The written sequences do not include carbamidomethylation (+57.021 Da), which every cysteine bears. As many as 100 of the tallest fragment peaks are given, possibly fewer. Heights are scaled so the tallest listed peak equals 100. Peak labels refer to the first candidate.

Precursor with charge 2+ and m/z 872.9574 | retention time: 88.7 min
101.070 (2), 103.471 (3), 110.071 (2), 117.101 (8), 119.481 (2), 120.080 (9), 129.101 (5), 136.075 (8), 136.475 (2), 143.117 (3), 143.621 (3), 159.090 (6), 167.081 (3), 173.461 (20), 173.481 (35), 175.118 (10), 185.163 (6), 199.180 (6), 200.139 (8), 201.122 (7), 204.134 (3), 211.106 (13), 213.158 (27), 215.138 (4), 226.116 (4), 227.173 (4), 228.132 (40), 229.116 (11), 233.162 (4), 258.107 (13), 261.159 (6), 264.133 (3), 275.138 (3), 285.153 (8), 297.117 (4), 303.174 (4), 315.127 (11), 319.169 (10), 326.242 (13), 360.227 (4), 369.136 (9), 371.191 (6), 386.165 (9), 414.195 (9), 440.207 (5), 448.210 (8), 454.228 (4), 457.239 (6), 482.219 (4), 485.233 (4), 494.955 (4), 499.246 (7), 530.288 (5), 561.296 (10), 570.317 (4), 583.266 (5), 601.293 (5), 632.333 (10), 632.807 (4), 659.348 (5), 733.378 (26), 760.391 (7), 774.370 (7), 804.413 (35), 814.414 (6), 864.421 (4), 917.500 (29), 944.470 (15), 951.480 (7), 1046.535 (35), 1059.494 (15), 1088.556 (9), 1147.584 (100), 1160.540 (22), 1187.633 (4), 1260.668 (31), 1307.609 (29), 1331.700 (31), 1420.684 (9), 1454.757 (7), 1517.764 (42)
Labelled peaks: [(175.12, "y(1) +R"), (319.17, "y(3) +SG"), (448.21, "y(4) +E"), (561.30, "y(5) +L"), (632.33, "y(6) +A"), (733.38, "y(7) +T"), (804.41, "y(8) +A"), (917.50, "y(9) +L"), (1046.54, "y(10) +E"), (1147.58, "y(11) +T"), (1260.67, "y(12) +I"), (1331.70, "y(13) +A"), (1517.76, "y(15) +GE"), (228.13, "b(2) +VQ"), (285.15, "b(3) +G"), (414.20, "b(4) +E"), (485.23, "b(5) +A"), (814.41, "y(16)-H2O(2+)"), (211.11, "b(2)-NH3"), (200.14, "a(2)"), (457.24, "a(5)"), (215.14, "internal IT"), (258.11, "internal GEA"), (297.12, "internal QGE-H2O"), (315.13, "internal QGE"), (371.19, "internal GEAI"), (386.17, "internal QGEA"), (101.07, "immonium Q")]
Proposed peptide: VQGEAITELATALESGR
Confidence: near certain, 99%
Runners-up: nothing close
Elemental formula: C73H125N21O28
Theoretical neutral mass: 1743.9003 Da
Matched intensity: 56%
Cleavages seen: 14 of 16

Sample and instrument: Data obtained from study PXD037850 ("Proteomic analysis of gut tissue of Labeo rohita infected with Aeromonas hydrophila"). The sample originates from Labeo rohita. Sample conditions: material: intestine tissue; treatment: vehicle (PBS injection); time: 48 hours post infection. Protein cleavage by trypsin. Measured on Orbitrap Fusion (HCD).